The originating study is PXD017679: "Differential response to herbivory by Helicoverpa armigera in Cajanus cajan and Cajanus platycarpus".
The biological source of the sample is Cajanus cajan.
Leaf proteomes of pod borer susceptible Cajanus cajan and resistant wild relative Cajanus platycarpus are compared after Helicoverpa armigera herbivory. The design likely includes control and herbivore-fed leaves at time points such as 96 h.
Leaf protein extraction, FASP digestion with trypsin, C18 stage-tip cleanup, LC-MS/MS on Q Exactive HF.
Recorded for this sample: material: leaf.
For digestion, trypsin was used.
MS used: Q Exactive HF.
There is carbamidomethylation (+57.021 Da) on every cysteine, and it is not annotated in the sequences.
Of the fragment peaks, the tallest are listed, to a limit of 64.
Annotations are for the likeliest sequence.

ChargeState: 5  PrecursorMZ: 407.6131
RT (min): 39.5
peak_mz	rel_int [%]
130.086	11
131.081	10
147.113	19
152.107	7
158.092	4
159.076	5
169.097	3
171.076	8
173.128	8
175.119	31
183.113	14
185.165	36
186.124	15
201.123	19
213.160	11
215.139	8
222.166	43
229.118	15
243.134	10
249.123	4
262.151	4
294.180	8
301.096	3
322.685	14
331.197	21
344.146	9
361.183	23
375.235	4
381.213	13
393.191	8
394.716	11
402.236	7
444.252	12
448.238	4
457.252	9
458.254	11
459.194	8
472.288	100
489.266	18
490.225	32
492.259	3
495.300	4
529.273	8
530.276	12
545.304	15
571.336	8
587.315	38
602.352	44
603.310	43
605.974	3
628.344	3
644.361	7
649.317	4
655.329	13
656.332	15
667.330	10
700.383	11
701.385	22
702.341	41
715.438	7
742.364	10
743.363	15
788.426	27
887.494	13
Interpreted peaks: y1 = 175.119, y3 = 361.183, y4 = 490.225, y5 = 603.310, y7 = 788.426, y7++ = 394.716, y8 = 887.494, y8++ = 444.252, b2 = 201.123, y1-NH3 = 158.092, b2-H2O = 183.113, b8-H2O++ = 393.191, a2 = 173.128
Rank 1: LSGGDHVHSGTVVGKLEGER
Confidence in the match: highly likely
Modified residues: none; Chemical formula: C85H140N28O30; Mass error: +0.1 ppm; Bond coverage: 7 of 19; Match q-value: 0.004; Order taken from the database: L1-S2, G3-V12, G14-K15, G18-E19
Probable co-eluting peptide: VIISAPSK (2+, m/z 407.76): y1 = 147.113, b2 = 213.160, y3 = 331.197, y4 = 402.236, y5 = 489.266, y6 = 602.352, y7 = 715.438